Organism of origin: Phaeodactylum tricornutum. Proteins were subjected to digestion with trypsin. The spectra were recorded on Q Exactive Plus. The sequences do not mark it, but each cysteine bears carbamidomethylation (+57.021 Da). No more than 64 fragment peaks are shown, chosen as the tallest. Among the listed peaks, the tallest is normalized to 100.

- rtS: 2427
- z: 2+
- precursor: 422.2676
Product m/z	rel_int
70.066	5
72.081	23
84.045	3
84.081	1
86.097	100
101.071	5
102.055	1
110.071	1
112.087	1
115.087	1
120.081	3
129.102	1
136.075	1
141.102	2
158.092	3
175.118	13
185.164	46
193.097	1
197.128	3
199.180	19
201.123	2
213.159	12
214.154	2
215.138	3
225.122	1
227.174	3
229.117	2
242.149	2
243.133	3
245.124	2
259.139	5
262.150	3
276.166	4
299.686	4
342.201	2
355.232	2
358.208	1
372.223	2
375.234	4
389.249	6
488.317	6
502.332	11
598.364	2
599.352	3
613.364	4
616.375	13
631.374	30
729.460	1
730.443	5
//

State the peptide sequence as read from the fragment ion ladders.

The precursor is at m/z 422.2676, its charge is 2+, and its neutral mass is 842.521 Da.

For the y series, read from the C-terminus and start from water plus a proton (19.018):
y1 175.118: +156.100 = R
y2 276.166: +101.048 = T
y3 389.249: +113.083 = L/I
y4 502.332: +113.083 = L/I
y5 631.374: +129.042 = E
y6 730.443: +99.069 = V
Intact peptide (MH+) less the final y ion: 113.08 = L/I

Beginning at a proton (1.007), read the b ions from the N-terminus:
b2 213.159: +212.152 = a gap that may be L/I + V (this step gives no order)
b3 342.201: +129.042 = E

The peptide that matches is LVELLTR, with a calculated mass of 842.523 Da. The masses do not tell L from I, so that choice is not read from the ladders.

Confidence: very strong, 99%
Peak assignments:
- Imm-L/I, 86.10
- a2, 185.16
- y5, 631.37
- Imm-V, 72.08
- internal LL-CO, 199.18
- y1, 175.12
- b2, 213.16
- y4, 502.33
- y3, 389.25
- y6, 730.44
- y2-NH3, 259.14
- y2, 276.17
- y5-H2O, 613.36
- internal LT-H2O, 197.13
- internal LT, 215.14
- internal LL, 227.17
- internal EL, 243.13
- Imm-E-H2O, 84.05
- y1-NH3, 158.09
- b3, 342.20
- internal VE, 229.12
- internal VE-CO, 201.12
- y3-NH3, 372.22
- internal EL-H2O, 225.12
- Imm-R-NH3, 112.09
- Imm-E, 102.06